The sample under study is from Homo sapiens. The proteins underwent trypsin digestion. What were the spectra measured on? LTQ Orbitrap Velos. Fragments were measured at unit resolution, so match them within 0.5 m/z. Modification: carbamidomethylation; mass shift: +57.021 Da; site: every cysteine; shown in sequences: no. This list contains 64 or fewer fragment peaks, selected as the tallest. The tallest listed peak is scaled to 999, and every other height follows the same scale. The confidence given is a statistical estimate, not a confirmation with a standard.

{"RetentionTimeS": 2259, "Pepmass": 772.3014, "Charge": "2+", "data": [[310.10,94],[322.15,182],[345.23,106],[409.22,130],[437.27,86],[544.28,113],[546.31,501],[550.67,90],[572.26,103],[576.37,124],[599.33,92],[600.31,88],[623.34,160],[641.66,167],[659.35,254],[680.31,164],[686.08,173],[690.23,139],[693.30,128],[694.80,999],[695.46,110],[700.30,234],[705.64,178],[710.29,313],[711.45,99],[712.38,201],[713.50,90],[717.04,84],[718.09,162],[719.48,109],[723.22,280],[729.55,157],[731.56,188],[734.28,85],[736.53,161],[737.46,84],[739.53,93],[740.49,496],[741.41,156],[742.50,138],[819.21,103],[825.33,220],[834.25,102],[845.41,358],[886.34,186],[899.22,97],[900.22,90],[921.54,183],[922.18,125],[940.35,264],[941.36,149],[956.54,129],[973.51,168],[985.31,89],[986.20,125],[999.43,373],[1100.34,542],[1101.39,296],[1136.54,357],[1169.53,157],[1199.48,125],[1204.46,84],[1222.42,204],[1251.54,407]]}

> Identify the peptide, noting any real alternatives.
WGTVCDDSWDM[Oxidation]R [almost certain]

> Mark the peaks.
322.15 (y2), 437.27 (y3), 623.34 (y4), 710.29 (y5), 825.33 (y6), 940.35 (y7), 1100.34 (y8), 550.67 (y8++), 1199.48 (y9), 345.23 (b3), 834.25 (b7), 1222.42 (b10), 693.30 (y5-NH3), 1204.46 (b10-H2O), 711.45 (y5 iso1), 941.36 (y7 iso1), 1101.39 (y8 iso1)

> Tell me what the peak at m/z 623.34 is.
mz=623.34; ion=y4; description=the last 4 residues (WDMR), charge 1+

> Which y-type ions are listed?
y2, y3, y4, y5, y6, y7, y8 and y9.